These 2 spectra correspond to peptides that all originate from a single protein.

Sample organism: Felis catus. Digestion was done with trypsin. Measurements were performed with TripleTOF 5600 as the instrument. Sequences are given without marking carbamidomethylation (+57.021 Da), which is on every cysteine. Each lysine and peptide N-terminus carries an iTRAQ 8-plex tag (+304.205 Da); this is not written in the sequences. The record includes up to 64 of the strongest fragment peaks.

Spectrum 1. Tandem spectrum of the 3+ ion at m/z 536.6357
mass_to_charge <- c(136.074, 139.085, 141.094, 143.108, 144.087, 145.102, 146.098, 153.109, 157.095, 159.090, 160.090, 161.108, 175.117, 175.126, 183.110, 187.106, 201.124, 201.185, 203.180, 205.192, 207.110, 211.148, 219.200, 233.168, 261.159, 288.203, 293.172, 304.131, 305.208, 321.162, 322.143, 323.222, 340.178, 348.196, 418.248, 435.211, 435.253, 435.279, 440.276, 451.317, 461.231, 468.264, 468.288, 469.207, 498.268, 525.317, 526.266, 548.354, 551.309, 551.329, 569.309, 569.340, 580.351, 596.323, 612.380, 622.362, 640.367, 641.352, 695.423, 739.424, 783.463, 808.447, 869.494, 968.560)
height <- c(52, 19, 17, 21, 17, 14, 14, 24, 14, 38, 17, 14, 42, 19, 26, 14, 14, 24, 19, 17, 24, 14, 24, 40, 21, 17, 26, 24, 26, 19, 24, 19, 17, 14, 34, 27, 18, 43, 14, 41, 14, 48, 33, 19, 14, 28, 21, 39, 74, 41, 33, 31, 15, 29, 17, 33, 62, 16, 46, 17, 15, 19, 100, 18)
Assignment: YTAVSSFIFLR (prob. 99%)
Peak labels: 136.074 is immonium Y | 175.117 is y1 | 288.203 is y2 | 304.131 is internal SSF-H2O | 322.143 is internal SSF | 418.248 is y3-NH3 | 435.253 is y7++ | 435.279 is y3 | 440.276 is a1 | 548.354 is y4 | 551.309 is b2-H2O | 622.362 is b3-H2O | 640.367 is b3 | 695.423 is y5 | 739.424 is b4 | 808.447 is b5-H2O | 869.494 is y7 | 968.560 is y8

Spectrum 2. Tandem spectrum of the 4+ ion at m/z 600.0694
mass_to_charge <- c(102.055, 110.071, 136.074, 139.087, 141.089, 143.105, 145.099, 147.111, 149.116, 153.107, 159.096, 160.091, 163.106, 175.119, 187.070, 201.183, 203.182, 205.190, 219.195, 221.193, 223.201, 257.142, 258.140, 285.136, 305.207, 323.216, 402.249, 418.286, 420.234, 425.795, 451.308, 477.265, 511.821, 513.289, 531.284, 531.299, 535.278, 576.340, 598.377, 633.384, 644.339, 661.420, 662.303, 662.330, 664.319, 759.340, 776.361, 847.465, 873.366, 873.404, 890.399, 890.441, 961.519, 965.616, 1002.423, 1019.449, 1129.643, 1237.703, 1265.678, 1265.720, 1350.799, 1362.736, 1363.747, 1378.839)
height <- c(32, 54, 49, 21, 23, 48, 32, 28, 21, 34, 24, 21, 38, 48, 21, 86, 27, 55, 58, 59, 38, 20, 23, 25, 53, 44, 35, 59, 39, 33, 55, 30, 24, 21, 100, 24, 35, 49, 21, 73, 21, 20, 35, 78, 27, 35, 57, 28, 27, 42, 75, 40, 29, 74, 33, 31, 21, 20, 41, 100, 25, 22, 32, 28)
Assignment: LKDGENLENNMENLR (prob. 99%)
Peak labels: 102.055 is immonium E | 175.119 is y1 | 257.142 is y4-H2O++ | 402.249 is y3 | 418.286 is b1 | 425.795 is b2++ | 511.821 is b4++ | 531.284 is y4 | 576.340 is b5++ | 662.330 is y5 | 759.340 is y6-NH3 | 776.361 is y6 | 873.404 is y7-NH3 | 890.399 is y7 | 965.616 is b3 | 1002.423 is y8-NH3 | 1019.449 is y8 | 1265.720 is b6 | 1378.839 is b7

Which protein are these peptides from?
RAS p21 protein activator 3 (RASA3, A0ABI7YIZ0).

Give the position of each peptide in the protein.
LKDGENLENNMENLR (659-673), YTAVSSFIFLR (717-727).

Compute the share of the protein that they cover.
26 of the 1076 residues, or 2%.